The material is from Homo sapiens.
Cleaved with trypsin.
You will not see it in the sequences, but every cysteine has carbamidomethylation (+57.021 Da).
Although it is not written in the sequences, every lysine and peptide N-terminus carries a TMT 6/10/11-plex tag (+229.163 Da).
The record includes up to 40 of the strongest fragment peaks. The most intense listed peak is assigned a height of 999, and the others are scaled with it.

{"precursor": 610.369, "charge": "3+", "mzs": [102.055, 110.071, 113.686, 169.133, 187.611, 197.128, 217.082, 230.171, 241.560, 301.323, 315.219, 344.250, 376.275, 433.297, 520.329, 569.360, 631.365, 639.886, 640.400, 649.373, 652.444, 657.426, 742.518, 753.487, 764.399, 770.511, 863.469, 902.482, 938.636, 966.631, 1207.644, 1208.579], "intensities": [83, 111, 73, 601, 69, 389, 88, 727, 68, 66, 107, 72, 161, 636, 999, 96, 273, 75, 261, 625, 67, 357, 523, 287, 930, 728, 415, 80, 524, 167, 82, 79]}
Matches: {"RISALPVVDESGK": "99%"}
Formula: C75[13C]8H143N19[15N]2O24; Theoretical neutral mass: 1828.0824 Da; Matched intensity: 90%; Cleavages seen: 8 of 12; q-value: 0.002; From protein: 5'-AMP-activated protein kinase subunit gamma-2 (PRKAG2, Q9UGJ0); Position in protein: 456-468; Observed mass: 1828.085 Da; Residues the ladder does not order: R1-A4, P6-V7
Fragment matches:
376.275  y1
433.297  y2
520.329  y3
649.373  y4
764.399  y5
863.469  y6
657.426  b4
770.511  b5
966.631  b7
631.365  y4-18
569.360  b3-17
640.400  b4-17
753.487  b5-17
742.518  a5
938.636  a7
169.133  PV-28 internal
197.128  PV internal
217.082  ES internal
102.055  imm E
230.171  whole tag